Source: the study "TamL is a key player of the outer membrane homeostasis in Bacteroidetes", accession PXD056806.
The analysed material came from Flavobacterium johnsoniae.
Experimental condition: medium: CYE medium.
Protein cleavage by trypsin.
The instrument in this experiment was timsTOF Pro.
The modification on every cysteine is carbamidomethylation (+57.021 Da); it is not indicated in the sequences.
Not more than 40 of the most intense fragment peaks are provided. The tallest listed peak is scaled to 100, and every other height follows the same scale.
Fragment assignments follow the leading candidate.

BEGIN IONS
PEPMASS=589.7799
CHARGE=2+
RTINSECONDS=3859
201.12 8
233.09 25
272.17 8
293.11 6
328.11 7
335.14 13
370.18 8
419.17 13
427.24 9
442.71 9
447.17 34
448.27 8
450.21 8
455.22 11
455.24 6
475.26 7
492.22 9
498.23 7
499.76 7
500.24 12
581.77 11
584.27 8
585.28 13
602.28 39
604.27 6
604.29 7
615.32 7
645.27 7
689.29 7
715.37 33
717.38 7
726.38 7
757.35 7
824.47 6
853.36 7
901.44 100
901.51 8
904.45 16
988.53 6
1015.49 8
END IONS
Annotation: 602.28 y4 | 715.37 y5 +L | 901.44 y6 +W | 1015.49 y7 +N | 584.27 y4-H2O | 442.71 y6-NH3 2+ | 447.17 b3-NH3 | 689.29 b5-NH3 | 293.11 internal-EY
Rank 1: YNWLEYYK (99%)
Modified residues: none
Calculated mass: 1177.5444 Da
Explained intensity: 46%
Backbone bonds with an ion: 4 of 7
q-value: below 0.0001
Order not fixed by the main ion series: E5-K8